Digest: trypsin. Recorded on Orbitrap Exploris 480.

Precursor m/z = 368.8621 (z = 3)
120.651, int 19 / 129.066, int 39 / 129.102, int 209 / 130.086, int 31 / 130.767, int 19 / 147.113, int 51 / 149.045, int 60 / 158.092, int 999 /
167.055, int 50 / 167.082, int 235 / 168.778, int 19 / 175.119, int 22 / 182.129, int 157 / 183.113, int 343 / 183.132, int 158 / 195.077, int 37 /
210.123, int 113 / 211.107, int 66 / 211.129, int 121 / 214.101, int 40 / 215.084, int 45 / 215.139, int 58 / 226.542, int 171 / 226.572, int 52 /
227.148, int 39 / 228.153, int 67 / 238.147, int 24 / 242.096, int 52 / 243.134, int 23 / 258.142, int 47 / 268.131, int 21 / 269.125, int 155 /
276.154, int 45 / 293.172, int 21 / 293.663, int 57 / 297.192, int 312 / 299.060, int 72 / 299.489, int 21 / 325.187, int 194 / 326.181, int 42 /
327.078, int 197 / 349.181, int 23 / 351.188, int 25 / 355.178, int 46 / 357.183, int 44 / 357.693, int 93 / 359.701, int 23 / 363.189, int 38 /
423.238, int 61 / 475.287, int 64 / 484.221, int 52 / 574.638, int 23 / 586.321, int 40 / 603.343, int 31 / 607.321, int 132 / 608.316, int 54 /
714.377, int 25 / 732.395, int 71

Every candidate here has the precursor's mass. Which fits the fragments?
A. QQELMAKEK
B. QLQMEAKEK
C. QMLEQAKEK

Answer: C (QMLEQAKEK). Ion types: b and y; matched: 4 for A, 4 for B and 6 for C.

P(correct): 99%
Peak labels: y1-H2O = 129.102 | y6-H2O^2+ = 357.693 | y4 = 475.287 | y7^2+ = 423.238 | y5-NH3^2+ = 293.663 | b2-H2O = 242.096 | b4-H2O = 484.221 | y1 = 147.113 | y2-H2O = 258.142 | b3-H2O = 355.178 | y2 = 276.154 | y5-NH3 = 586.321 | p-NH3^3+ = 363.189 | y1-NH3 = 130.086 | y5 = 603.343 | y6-H2O = 714.377 | y4^2+ = 238.147 | y5-H2O^2+ = 293.172